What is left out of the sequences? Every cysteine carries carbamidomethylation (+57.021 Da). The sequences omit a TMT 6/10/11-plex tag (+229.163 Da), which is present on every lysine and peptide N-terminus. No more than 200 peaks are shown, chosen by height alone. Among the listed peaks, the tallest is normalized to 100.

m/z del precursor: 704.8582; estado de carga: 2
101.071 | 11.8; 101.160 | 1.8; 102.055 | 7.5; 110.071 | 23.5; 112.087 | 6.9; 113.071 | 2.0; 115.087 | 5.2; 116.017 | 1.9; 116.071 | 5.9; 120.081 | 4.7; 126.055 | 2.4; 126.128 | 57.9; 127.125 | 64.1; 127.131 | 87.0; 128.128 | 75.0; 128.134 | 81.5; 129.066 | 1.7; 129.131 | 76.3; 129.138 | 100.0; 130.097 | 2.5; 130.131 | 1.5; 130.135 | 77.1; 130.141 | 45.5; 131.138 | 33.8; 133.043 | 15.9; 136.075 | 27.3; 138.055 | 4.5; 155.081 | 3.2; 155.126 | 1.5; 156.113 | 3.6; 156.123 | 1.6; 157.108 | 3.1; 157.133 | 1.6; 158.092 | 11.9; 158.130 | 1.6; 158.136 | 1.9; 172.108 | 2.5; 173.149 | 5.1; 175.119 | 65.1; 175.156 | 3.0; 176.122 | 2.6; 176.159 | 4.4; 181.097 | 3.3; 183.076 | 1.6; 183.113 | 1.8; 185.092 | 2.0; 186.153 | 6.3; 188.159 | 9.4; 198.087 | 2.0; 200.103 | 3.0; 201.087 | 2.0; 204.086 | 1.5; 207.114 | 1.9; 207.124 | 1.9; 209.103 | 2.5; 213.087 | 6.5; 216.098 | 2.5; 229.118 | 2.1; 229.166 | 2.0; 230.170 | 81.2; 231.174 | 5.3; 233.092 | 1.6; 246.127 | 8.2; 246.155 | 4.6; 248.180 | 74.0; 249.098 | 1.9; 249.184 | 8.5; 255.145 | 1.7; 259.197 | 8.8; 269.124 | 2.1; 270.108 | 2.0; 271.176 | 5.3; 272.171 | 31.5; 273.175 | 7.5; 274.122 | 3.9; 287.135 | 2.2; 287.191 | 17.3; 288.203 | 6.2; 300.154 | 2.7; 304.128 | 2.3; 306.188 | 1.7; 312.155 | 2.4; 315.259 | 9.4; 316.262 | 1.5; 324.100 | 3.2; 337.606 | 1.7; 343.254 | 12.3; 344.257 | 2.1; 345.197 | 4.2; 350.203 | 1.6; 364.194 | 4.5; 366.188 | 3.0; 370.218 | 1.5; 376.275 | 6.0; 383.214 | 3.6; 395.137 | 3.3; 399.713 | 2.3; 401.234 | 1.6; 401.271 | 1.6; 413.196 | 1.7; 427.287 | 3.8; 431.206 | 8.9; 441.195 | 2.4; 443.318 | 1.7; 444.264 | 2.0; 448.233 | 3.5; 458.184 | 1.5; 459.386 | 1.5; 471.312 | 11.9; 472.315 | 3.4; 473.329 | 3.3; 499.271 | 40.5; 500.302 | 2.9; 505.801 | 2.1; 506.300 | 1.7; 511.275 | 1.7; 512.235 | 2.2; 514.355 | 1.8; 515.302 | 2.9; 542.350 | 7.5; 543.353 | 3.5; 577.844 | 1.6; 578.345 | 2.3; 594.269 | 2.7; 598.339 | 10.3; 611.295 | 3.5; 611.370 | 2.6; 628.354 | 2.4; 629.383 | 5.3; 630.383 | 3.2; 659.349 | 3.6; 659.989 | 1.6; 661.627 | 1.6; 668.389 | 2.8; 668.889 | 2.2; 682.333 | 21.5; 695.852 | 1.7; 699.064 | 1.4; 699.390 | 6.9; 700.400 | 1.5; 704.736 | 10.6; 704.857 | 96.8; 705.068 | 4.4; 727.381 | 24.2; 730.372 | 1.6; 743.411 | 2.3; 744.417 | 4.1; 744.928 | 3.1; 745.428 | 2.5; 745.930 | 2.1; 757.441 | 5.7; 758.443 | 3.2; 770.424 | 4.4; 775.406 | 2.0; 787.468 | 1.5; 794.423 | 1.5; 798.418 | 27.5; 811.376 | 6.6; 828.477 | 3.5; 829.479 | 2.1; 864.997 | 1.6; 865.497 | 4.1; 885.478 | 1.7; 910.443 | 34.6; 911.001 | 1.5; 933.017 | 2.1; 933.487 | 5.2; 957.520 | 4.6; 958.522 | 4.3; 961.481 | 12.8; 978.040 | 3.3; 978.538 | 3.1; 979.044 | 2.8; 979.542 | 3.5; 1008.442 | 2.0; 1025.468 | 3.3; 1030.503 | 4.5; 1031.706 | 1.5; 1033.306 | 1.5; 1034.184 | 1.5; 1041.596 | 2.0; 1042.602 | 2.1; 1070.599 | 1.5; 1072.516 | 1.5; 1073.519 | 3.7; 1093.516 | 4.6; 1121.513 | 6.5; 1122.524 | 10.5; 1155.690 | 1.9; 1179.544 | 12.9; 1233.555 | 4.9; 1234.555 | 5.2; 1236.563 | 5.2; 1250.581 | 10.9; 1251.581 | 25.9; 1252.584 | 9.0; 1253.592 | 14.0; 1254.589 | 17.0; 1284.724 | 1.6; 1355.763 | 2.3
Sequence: GPDVEAYCLR (prob. 99%)
Chemical formula: C58[13C]4H98N15[15N]O19S | Calculated mass: 1407.7019 Da | Matched intensity: 66% | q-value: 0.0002 | From protein: Transmembrane protein 9B (Tmem9b, Q9JJR8) | Position in protein: 80-89 | Neutral mass: 1407.702 Da
Assignments:
- 175.12: y1 +R
- 288.20: y2 +L
- 448.23: y3 +C
- 611.30: y4 +Y
- 682.33: y5 +A
- 811.38: y6 +E
- 910.44: y7 +V
- 1025.47: y8 +D
- 1122.52: y9 +P
- 287.19: b1 +G
- 499.27: b3 +PD
- 598.34: b4 +V
- 727.38: b5 +E
- 798.42: b6 +A
- 961.48: b7 +Y
- 1121.51: b8 +C
- 157.11: y1-H2O
- 158.09: y1-NH3
- 271.18: y2-NH3
- 431.21: y3-NH3
- 594.27: y4-NH3
- 1008.44: y8-NH3
- 259.20: a1
- 699.39: a5
- 770.42: a6
- 933.49: a7
- 1093.52: a8
- 695.85: prec-H2O^2
- 704.86: prec^2
- 300.15: int VEA
- 312.16: int PDV
- 395.14: int AYC
- 441.20: int PDVE
- 512.24: int PDVEA
- 102.06: imm. E
- 112.09: imm. R-NH3
- 133.04: imm. C(cam)
- 136.08: imm. Y
- 230.17: tag ion
- 126.13: reporter
- 127.13: reporter
- 127.13: reporter
- 128.13: reporter
- 128.13: reporter
- 129.13: reporter
- 129.14: reporter
- 130.13: reporter
- 130.14: reporter
- 130.14: reporter
- 131.14: reporter
- 176.12: y1 iso1
- 231.17: tag ion iso1

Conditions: Source species: Mus musculus. The proteins had been digested by trypsin. Instrument used: Q Exactive. Fragmentation used: HCD.